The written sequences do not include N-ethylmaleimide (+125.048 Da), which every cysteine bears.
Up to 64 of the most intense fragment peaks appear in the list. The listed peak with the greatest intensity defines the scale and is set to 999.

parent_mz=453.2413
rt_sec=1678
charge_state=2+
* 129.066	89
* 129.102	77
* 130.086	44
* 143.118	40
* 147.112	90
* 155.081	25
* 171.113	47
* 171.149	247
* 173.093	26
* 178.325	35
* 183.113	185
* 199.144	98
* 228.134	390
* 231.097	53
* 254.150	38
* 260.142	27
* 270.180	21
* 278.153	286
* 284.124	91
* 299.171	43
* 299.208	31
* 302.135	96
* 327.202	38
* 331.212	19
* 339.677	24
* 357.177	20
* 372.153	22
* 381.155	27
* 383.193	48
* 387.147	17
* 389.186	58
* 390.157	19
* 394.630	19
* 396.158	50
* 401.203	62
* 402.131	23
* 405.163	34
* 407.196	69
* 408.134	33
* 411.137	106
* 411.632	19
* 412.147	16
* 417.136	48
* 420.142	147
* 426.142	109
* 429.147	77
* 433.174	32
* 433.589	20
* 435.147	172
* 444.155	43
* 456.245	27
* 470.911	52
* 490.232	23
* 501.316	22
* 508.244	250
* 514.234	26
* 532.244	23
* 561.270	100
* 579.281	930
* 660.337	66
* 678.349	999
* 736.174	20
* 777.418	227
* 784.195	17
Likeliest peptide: GAVVATEMK (near certain)
Modified residues: none | Elemental formula: C38H68N10O13S | Precursor error: -0.8 ppm | Precursor neutral mass: 904.468 Da | Order not shown by the fragments: G1-A2
Fragment annotation:
mz,ion
129.066,b2
129.102,y1-H2O
130.086,y1-NH3
143.118,int(AV-CO)
147.112,y1
155.081,int(AT-H2O)
171.113,int(AV)
171.149,int(VV-CO)
173.093,int(AT)
199.144,int(VV)
228.134,b3
231.097,int(TE)
260.142,y2-H2O
270.180,int(AVV)
278.153,y2
284.124,int(ATE-H2O)
299.208,a4
302.135,int(ATE)
327.202,b4
339.677,y6(2+)
389.186,y3-H2O
401.203,int(VATE)
407.196,y3
433.174,int(ATEM)
490.232,y4-H2O
508.244,y4
561.270,y5-H2O
579.281,y5
660.337,y6-H2O
678.349,y6
777.418,y7

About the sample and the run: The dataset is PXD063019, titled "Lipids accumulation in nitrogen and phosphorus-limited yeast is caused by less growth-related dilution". Species in the dataset: Yarrowia lipolytica and Rhodotorula toruloides. Conditions of this sample: strain: IFO0880; material: cells; method: label-free data-dependent acquisition, Orbitrap Fusion Lumos. Enzyme used for proteolysis: trypsin. The peptide ions were fragmented by HCD.